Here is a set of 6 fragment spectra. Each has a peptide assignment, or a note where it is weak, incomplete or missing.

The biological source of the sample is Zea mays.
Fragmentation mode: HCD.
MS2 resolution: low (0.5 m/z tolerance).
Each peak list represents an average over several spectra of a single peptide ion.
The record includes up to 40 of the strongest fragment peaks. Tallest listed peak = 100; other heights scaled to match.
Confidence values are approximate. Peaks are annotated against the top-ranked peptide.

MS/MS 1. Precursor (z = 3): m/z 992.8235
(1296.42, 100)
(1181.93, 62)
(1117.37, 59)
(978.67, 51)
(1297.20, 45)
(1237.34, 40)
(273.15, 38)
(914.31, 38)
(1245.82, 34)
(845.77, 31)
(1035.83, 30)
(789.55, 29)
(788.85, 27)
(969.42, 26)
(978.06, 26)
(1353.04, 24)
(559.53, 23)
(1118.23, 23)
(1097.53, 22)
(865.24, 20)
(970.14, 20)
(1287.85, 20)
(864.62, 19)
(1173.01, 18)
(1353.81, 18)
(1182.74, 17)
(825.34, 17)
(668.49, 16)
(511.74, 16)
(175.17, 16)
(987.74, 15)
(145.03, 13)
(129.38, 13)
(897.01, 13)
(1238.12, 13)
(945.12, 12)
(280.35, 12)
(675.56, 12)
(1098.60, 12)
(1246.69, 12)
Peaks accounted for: 145.03 is b2, 175.17 is y1, 273.15 is b3, 280.35 is y4 2+, 559.53 is y4, 675.56 is y11 2+, 845.77 is y15 2+, 864.62 is y22 3+, 914.31 is y16 2+, 945.12 is y24 3+, 978.06 is y17 2+, 1035.83 is y18 2+, 1117.37 is y19 2+, 1181.93 is y20 2+, 1245.82 is y21 2+, 1296.42 is y22 2+, 1353.04 is y23 2+
Suggested sequence: SGQITQEYDQHLGAVNTITFVDNNRR
Posterior probability: 0.99
PTMs: none | Chemical formula: C126H198N40O44 | Calculated monoisotopic mass: 2975.4486 Da

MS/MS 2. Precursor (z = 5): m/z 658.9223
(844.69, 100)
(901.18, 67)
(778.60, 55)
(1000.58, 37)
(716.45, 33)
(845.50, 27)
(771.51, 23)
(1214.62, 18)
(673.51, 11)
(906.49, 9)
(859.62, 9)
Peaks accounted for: 844.69 is y15 2+, 859.62 is y23 3+, 901.18 is y16 2+, 1000.58 is b10, 1214.62 is b12
Suggested sequence: RPFGDAALDGVDLYIDQGGVDGHYDELARR
Posterior probability: 0.60
Lower-ranked matches: another sequence or form (0.40)

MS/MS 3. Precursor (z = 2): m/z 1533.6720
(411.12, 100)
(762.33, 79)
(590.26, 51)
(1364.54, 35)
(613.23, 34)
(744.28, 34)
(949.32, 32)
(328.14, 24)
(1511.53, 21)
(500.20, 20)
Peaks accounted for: 328.14 is b3, 411.12 is b4-H2O, 500.20 is a5, 590.26 is y6, 744.28 is b7-H2O, 762.33 is y8 or b7, 1364.54 is y14, 1511.53 is y15
Suggested sequence: VEVTVSM[+15.9949]PNLEGGPEFGDEDGEGDGESAVK
Posterior probability: 0.60
Lower-ranked matches: another sequence or form (0.40)

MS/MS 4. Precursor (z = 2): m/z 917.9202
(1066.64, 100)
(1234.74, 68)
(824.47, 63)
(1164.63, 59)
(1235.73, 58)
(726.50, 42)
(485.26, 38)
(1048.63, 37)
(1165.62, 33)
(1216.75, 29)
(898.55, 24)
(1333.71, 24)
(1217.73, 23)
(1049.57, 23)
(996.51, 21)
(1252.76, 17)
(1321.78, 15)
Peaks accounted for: 485.26 is b6-H2O or y10-H3PO4 2+, 726.50 is y7-H3PO4, 824.47 is y7, 898.55 is y9-H3PO4, 996.51 is y9, 1066.64 is y11-H3PO4, 1164.63 is y11, 1165.62 is y11 13C, 1234.74 is y13-H3PO4, 1321.78 is y14-H3PO4
Suggested sequence: TEGGASPAPAGDGST[+79.9663]PVKR
Posterior probability: 0.55
Lower-ranked matches: TEGGASPAPAGDGS[+79.9663]TPVKR (0.35)

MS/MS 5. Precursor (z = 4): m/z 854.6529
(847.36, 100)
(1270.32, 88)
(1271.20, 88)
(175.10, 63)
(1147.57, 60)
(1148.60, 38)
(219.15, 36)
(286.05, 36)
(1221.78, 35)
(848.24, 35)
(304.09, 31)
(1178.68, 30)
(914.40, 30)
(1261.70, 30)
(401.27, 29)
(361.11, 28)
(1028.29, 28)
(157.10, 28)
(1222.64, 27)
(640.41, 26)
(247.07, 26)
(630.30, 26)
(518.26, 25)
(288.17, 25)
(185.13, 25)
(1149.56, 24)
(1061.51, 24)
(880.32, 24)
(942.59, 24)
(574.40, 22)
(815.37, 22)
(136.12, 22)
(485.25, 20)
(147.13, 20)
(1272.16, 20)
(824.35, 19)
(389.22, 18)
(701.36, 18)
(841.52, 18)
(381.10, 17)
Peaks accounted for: 136.12 is imm. Y, 147.13 is y1, 157.10 is b2-H2O, 175.10 is b2, 286.05 is b3-H2O, 304.09 is b3, 381.10 is y3, 389.22 is a4 or b7 2+, 518.26 is y4, 630.30 is b6, 815.37 is y22 3+, 847.36 is y23 3+, 942.59 is y15 2+, 1148.60 is y9, 1149.56 is y9 13C, 1178.68 is y21 2+, 1221.78 is y22 2+, 1261.70 is y10, 1270.32 is y23 2+
Suggested sequence: SSEINVM[+15.9949]VPSGGADGDWVEHALPQ[+0.9840]QYIHSFK
Posterior probability: 0.50
Lower-ranked matches: SSEINVM[+15.9949]VPSGGADGDWVEHALPQQ[+0.9840]YIHSFK (0.45)

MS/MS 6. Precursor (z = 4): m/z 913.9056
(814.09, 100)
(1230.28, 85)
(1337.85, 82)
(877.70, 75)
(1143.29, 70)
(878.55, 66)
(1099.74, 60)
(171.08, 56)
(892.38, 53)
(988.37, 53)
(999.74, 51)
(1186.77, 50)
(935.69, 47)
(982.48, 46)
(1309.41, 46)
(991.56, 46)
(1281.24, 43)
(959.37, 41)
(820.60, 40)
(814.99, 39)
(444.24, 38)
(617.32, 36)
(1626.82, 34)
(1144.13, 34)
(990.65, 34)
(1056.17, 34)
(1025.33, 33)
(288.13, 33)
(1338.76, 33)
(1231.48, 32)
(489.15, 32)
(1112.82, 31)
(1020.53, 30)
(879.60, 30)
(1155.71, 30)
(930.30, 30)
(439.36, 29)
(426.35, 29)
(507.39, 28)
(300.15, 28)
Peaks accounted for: 171.08 is b2-H2O, 300.15 is b3-H2O, 439.36 is y7 2+, 444.24 is b5-H2O, 489.15 is y4, 617.32 is y5, 814.09 is y14 2+, 820.60 is y22 3+, 877.70 is y7, 892.38 is b19 2+ or y25 3+, 935.69 is y16 2+, 999.74 is y17 2+, 1056.17 is y18 2+, 1099.74 is y19 2+, 1112.82 is y32 3+, 1143.29 is y20 2+, 1155.71 is y9, 1186.77 is y21 2+, 1230.28 is y22 2+, 1309.41 is y24 2+, 1337.85 is y25 2+, 1626.82 is y14
Suggested sequence: STEGSVESSN[+0.9840]GGTSSSSIQDKPSGDDYDFLQEGRK
Posterior probability: 0.90
Lower-ranked matches: STEGSVESSNGGTSSSSIQ[+0.9840]DKPSGDDYDFLQEGRK (0.10)
PTMs: deamidation on N10 | Chemical formula: C148H230N42O66 | Calculated monoisotopic mass: 3651.5932 Da